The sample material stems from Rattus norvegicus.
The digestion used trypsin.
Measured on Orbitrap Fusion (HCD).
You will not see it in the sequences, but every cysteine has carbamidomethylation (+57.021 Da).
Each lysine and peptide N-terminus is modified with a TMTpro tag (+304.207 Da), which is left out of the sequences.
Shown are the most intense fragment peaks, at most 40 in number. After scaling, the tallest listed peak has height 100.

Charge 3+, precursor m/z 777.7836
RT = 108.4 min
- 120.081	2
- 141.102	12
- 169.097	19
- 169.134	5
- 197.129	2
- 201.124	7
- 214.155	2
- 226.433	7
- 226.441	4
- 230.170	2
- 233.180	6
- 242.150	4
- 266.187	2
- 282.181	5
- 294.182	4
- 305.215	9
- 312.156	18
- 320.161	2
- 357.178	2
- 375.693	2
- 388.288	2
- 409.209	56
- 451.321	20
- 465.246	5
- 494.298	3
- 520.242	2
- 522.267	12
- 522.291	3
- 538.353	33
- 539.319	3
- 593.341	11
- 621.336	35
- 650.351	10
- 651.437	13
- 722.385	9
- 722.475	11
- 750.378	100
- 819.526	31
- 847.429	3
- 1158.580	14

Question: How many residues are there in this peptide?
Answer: 16 residues long.

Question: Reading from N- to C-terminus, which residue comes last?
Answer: Lysine, written K.

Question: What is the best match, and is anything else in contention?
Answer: CGVEPPVDIQLPALSK
Probability correct: 0.99

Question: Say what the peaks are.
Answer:
int. PA-CO 141.102
int. PA 169.097
int. PV-CO 169.134
int. PV 197.129
int. LS 201.124
int. IQ-CO 214.155
int. IQ 242.150
int. LPA 282.181
int. PPV 294.182
cleaved tag 305.215
int. PVD 312.156
int. DIQ 357.178
int. PPVD 409.209
y_1 451.321
b_1 465.246
b_2 522.267
int. PPVDI 522.291
y_2 538.353
a_3 593.341
b_3 621.336
int. PPVDIQ 650.351
y_3 651.437
a_4 722.385
y_4 722.475
b_4 750.378
y_5 819.526
b_5 847.429
b_8 1158.580

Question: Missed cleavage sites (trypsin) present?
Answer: Missed cleavages: none.

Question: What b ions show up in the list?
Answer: b1, b2, b3, b4, b5 and b8.